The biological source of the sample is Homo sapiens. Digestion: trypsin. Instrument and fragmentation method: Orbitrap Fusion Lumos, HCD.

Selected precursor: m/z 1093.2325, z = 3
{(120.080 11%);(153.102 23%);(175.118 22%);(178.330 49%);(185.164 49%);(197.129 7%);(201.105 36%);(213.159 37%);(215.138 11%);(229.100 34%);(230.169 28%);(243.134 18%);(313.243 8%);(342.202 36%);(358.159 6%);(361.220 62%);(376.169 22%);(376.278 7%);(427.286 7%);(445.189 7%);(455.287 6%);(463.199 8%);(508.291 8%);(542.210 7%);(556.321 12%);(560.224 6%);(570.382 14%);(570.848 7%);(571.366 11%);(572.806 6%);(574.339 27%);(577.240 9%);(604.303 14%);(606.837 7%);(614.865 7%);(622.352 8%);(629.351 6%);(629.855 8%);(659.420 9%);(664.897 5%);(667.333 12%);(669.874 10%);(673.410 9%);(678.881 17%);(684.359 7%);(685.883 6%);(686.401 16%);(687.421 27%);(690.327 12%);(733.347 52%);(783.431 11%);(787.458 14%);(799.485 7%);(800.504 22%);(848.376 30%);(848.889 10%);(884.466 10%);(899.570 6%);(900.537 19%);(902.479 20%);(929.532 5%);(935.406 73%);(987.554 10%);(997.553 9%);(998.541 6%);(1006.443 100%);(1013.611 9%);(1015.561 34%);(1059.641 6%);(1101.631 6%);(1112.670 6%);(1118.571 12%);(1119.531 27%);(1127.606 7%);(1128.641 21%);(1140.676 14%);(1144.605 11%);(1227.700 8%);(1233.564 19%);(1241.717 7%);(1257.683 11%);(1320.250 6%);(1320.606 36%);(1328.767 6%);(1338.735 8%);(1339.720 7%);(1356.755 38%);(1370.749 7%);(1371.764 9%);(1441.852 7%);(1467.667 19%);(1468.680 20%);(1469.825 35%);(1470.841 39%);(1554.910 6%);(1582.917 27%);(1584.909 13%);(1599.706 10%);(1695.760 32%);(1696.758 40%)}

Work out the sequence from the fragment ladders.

Taking the precursor at m/z 1093.2325 with its charge of 3+, we get a neutral mass of 3276.676 Da.

y ladder (C-terminus first), start = water + proton (19.018):
y1 175.118: +156.100 = R
y3 361.220: +186.102 = possibly S + V
y5 604.303: +243.083 = possibly D + Q, or E + N, or G + W
y6 733.347: +129.044 = E
y7 848.376: +115.029 = D
y8 935.406: +87.030 = S
y9 1006.443: +71.037 = A
y10 1119.531: +113.088 = L/I
y11 1233.564: +114.033 = N
y12 1320.606: +87.042 = S
y13 1467.667: +147.061 = F
y15 1695.760: +228.093 = possibly D + L/I, or E + V, or M + P, or N + N
The gap from the last y ion to the whole peptide (MH+) is 1581.92, which corresponds to a gap, left open

For the b series, read from the N-terminus and start from a proton (1.007):
b2 213.159: +212.152 = possibly L/I + V
b3 342.202: +129.043 = E
b4 455.287: +113.085 = L/I
b6 684.359: +229.072 = possibly D + N
b7 783.431: +99.072 = V
b8 1140.676: +357.245 = K(+229.16)
b9 1227.700: +87.024 = S
b10 1356.755: +129.055 = E
b11 1469.825: +113.070 = L/I
b12 1582.917: +113.092 = L/I

So far the sequence reads [212.152 Da]EL[229.072 Da]VK[TMT6plex]SELL[228.093 Da]FSNLASDE[243.083 Da][186.102 Da]R, with masses in place of the unread parts. I and L are not distinguished.

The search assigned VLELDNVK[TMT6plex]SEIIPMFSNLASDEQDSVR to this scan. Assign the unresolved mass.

212.152 Da is VL, whose residues add up to 212.152.
229.072 Da is DN, whose residues add up to 229.070.
228.093 Da is PM, whose residues add up to 228.093.
243.083 Da is QD, whose residues add up to 243.086.
186.102 Da is SV, whose residues add up to 186.100.
Total: 3276.675 Da calculated, 3276.676 Da from the precursor.

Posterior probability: 0.99
Peak identities: 120.080: imm F, 175.118: y1, 185.164: a2, 201.105: int. PM-CO, 213.159: b2, 215.138: int. LE-CO, 229.100: int. PM, 230.169: intact tag, 243.134: int. LE, 342.202: b3, 358.159: int. ELD, 361.220: y3, 376.169: int. PMF, 455.287: b4, 463.199: int. PMFS, 570.848: b8 2+, 574.339: int. K[TMT6plex]SE, 577.240: int. PMFSN, 604.303: y5, 667.333: b6-NH3, 669.874: b10-H2O 2+, 673.410: int. VK[TMT6plex]SE, 678.881: b10 2+, 684.359: b6, 686.401: int. DNVK[TMT6plex], 687.421: int. K[TMT6plex]SEI, 690.327: int. PMFSNL, 733.347: y6, 783.431: b7, 848.376: y7, 935.406: y8, 1006.443: y9, 1119.531: y10, 1127.606: b18-H2O 2+, 1140.676: b8, 1227.700: b9, 1233.564: y11, 1320.606: y12, 1328.767: a10, 1338.735: b10-H2O, 1339.720: b10-NH3, 1356.755: b10, 1441.852: a11, 1467.667: y13, 1468.680: y13 isotope, 1469.825: b11, 1582.917: b12, 1695.760: y15, 1696.758: y15 isotope